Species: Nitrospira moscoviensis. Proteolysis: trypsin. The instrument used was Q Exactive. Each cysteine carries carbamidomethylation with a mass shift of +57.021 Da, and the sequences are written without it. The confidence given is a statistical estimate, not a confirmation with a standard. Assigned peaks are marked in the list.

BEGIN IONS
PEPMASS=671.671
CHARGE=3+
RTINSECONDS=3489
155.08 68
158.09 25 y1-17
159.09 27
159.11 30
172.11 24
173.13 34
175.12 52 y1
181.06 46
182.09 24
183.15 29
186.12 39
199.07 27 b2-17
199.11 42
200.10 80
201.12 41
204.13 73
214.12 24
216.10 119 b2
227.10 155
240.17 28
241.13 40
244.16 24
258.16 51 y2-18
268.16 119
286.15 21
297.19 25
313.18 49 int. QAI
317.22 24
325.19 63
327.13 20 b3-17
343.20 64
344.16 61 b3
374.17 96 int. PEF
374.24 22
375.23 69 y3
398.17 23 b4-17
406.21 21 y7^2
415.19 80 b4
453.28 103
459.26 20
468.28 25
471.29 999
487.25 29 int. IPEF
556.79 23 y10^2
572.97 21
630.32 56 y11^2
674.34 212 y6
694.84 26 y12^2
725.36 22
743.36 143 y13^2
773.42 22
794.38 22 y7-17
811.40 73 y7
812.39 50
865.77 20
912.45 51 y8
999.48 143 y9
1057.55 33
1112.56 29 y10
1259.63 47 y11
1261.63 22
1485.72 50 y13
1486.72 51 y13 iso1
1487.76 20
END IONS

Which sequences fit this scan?
SQQAIPEFLSTHPSDVTR (0.99)